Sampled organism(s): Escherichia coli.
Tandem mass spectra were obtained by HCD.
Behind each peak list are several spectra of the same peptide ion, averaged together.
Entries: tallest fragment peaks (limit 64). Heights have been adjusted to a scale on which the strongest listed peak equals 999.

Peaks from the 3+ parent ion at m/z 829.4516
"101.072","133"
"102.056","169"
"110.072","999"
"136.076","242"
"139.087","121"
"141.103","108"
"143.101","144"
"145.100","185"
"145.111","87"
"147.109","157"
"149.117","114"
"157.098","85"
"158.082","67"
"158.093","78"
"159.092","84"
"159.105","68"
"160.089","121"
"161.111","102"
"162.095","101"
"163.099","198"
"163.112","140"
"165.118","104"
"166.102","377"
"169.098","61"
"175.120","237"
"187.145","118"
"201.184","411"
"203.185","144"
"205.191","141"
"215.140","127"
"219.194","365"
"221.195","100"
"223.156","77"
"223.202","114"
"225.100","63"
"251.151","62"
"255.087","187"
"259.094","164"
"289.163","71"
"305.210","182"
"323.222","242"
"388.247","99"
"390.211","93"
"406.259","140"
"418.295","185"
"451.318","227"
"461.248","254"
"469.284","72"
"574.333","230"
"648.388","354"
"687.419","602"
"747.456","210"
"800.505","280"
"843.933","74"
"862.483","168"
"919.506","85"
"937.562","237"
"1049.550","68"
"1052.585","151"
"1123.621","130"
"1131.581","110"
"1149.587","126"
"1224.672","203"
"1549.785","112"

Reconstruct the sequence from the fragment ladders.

A precursor at m/z 829.4516 with charge 3+ means a neutral mass of 2485.333 Da.

y ladder, starting at 19.018 for water plus a proton, read from the C-terminus:
y1 175.120: +156.102 = R
y? 289.163: +114.043 = tentatively N, or G + G
y? 390.211: +101.048 = T
y? 461.248: +71.037 = A
y? 574.333: +113.085 = L/I
y? 687.419: +113.086 = L/I
y? 800.505: +113.086 = L/I
y? 937.562: +137.057 = H
y? 1052.585: +115.023 = D
y? 1123.621: +71.036 = A
y? 1224.672: +101.051 = T
Subtract the last y ion from the whole peptide (MH+): 1261.67 = an unread stretch

b ions read from the N-terminal end; the starting point is a proton (1.007):
b1 406.259: +405.252 = T with the terminal +304.21
b3 648.388: +242.129 = a gap consistent with E + L/I
b4 747.456: +99.068 = V
b5 862.483: +115.027 = tentatively D
b6 919.506: +57.023 = G
b8 1149.587: +230.081 = a gap consistent with E + T
b? 1549.785: +400.198 = an unread stretch

Between the cleavages of b 1149.587 and y 1224.672, by the precursor mass: 113.09 = L/I

Putting the steps together: [+304.2054]-T(242.129 Da)V(115.027 Da)G(230.081 Da)LTADHLLLAT(114.043 Da)R. This is not a full sequence. I and L are not distinguished.

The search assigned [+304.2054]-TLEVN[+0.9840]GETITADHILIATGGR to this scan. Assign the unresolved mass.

242.129 Da is LE, whose residues add up to 242.127.
115.027 Da is N[+0.9840], whose residues add up to 115.027.
230.081 Da is ET, whose residues add up to 230.090.
114.043 Da is GG, whose residues add up to 114.043.
Calculated mass 2485.333 Da; observed 2485.333 Da.

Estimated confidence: 0.99
Marked peaks:
102.056 imm. E
110.072 imm. H
158.093 y1-NH3
175.120 y1
187.145 TI-CO internal
215.140 TI internal
223.156 HI-CO internal
251.151 HI internal
289.163 y3
305.210 whole tag
390.211 y4
406.259 b1
461.248 y5
469.284 y9(2+)
574.333 y6
648.388 b3
687.419 y7
747.456 b4
800.505 y8
843.933 b13(2+)
862.483 b5
919.506 b6
937.562 y9
1052.585 y10
1123.621 y11
1131.581 b8-H2O
1149.587 b8
1224.672 y12
1549.785 b12